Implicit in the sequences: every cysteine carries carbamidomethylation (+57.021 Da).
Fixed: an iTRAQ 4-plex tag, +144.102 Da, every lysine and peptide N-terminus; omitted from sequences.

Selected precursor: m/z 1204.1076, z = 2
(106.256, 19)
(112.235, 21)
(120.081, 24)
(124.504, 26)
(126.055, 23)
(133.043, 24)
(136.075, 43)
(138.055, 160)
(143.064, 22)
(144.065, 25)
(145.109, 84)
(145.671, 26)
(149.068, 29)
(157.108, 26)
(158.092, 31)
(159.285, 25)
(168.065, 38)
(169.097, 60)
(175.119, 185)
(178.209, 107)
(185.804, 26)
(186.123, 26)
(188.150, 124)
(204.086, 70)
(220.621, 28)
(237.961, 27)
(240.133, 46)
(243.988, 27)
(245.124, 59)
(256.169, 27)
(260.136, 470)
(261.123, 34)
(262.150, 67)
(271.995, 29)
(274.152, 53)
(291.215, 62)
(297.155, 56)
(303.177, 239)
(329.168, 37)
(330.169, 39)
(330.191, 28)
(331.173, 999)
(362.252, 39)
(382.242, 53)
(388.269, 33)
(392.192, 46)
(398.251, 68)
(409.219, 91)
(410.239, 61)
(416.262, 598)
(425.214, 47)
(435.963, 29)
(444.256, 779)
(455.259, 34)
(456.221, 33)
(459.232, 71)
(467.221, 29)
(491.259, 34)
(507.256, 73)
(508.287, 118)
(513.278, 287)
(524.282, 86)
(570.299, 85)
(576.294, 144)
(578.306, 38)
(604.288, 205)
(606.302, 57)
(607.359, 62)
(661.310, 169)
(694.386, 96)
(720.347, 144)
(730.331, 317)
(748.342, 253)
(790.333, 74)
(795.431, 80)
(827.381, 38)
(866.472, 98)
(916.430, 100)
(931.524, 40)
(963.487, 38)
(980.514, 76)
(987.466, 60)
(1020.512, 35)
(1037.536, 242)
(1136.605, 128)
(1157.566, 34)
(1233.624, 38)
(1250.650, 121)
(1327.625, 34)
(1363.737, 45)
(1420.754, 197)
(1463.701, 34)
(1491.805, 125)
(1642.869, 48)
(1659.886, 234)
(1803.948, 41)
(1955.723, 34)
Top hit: DAICGSPAAGLNVGNATSVVFSR (0.99)
Modified residues: only the fixed ones
Bond coverage: 21 of 22
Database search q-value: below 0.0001
Taxon: Mus musculus
Neutral mass: 2406.201 Da
Stretches of unproven order: P7-A8
Peak labels:
* 120.081 = immonium F
* 133.043 = immonium C(cam)
* 145.109 = tag ion
* 157.108 = y1-H2O
* 158.092 = y1-NH3
* 169.097 = int(PA)
* 175.119 = y1
* 240.133 = int(PAA)
* 245.124 = y2-NH3
* 260.136 = b1
* 262.150 = y2
* 297.155 = int(PAAG)
* 303.177 = a2
* 331.173 = b2
* 392.192 = y3-NH3
* 409.219 = y3
* 410.239 = int(PAAGL)
* 416.262 = a3
* 444.256 = b3
* 491.259 = y4-NH3
* 508.287 = y4
* 524.282 = int(PAAGLN)
* 576.294 = a4
* 604.288 = b4
* 607.359 = y5
* 661.310 = b5
* 694.386 = y6
* 720.347 = a6
* 730.331 = b6-H2O
* 748.342 = b6
* 795.431 = y7
* 827.381 = b7-H2O
* 866.472 = y8
* 916.430 = b8
* 963.487 = y9-NH3
* 980.514 = y9
* 987.466 = b9
* 1020.512 = y10-NH3
* 1037.536 = y10
* 1136.605 = y11
* 1157.566 = b11
* 1233.624 = y12-NH3
* 1250.650 = y12
* 1363.737 = y13
* 1420.754 = y14
* 1491.805 = y15
* 1642.869 = y17-NH3
* 1659.886 = y17
* 1803.948 = y19

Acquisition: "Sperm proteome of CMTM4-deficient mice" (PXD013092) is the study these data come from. The sample analysed here came from Mus musculus. Conditions of this sample: material: sperm; itraq mix: Cmtm4 knockout and wild type. Protein cleavage by trypsin. For these measurements the instrument was Q Exactive.